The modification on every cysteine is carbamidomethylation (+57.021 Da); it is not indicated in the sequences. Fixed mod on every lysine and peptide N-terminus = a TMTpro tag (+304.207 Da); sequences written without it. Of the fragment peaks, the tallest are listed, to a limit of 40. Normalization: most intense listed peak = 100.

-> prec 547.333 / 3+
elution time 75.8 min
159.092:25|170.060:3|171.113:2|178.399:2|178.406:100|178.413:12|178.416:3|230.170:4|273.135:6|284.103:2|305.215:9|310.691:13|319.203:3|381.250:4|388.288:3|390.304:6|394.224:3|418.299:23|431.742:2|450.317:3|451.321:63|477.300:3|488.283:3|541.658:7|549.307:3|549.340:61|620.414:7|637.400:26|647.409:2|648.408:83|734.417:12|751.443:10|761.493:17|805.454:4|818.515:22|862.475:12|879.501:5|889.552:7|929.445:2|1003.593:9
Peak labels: y1 +K 451.321 | y2 +W 637.400 | y2(2+) 319.203 | y3 +N 751.443 | y5 +GA 879.501 | b1 +I 418.299 | b2 +M 549.340 | b3 +V 648.408 | b4 +L 761.493 | b5 +G 818.515 | b6 +A 889.552 | b7 +N 1003.593 | y2-NH3(2+) 310.691 | y3-NH3 734.417 | y4-NH3 805.454 | y5-NH3 862.475 | y5-NH3(2+) 431.742 | y6-NH3(2+) 488.283 | a1 390.304 | a3 620.414 | precursor-NH3(3+) 541.658 | int(LG) 171.113 | Imm-W 159.092 | whole tag 305.215
Plausible peptides:
  IMVLGANWK 0.99
Molecular formula: C64[13C]14H128N14[15N]4O17S
Calculated monoisotopic mass: 1638.9777 Da
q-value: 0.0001
Protein match: SEC14-like protein 2 (SEC14L2, O76054)
Protein positions: 217-225
Measured neutral mass: 1638.977 Da
Order not fixed by the main ion series: none

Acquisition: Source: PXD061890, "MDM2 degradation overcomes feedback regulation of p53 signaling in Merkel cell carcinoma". Sample source (organism): Homo sapiens. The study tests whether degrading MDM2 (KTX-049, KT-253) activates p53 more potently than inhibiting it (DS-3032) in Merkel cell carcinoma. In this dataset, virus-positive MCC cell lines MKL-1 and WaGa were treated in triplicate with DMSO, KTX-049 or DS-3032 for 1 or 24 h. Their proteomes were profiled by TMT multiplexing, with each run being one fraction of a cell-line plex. Enzyme used for proteolysis: trypsin. Spectra were acquired by HCD fragmentation; the instrument was Orbitrap Fusion Lumos.